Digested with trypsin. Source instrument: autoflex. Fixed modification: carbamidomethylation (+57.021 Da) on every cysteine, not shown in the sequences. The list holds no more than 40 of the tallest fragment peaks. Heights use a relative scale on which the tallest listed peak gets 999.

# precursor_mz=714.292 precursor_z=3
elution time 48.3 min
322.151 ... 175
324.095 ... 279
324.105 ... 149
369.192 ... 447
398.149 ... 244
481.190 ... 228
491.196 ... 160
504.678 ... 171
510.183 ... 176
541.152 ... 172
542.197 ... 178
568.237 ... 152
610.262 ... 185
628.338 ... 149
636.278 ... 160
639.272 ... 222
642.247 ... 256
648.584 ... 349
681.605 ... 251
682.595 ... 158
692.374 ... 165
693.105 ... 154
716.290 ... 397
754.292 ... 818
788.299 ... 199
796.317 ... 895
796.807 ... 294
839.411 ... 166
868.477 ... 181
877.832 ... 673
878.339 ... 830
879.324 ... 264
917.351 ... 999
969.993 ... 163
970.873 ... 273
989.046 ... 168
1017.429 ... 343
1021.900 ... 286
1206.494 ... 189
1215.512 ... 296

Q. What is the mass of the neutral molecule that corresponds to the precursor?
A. From (m/z − 1.00728) × 3 we get 2139.854 Da.

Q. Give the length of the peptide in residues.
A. 18 amino acid residues.

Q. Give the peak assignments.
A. b3-18 (369.192) | y4 (481.190) | internal WYC (510.183) | internal YCCG (541.152) | y5 (568.237) | y12^2 (636.278) | y6 (639.272) | y13^2 (716.290) | y7 (754.292) | y14^2 (796.317) | y15^2 (877.832) | y15^2+i (878.339) | y8 (917.351) | y16^2 (970.873) | b10-18 (1206.494)

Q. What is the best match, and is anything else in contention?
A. {"VTWYCCGPTVYDASHMGH": "99%"}

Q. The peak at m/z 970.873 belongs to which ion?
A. m/z 970.873 = y16^2; the last 16 residues (WYCCGPTVYDASHMGH), charge 2+.

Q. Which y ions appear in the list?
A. y4, y5, y6, y7, y8, y12, y13, y14, y15 and y16.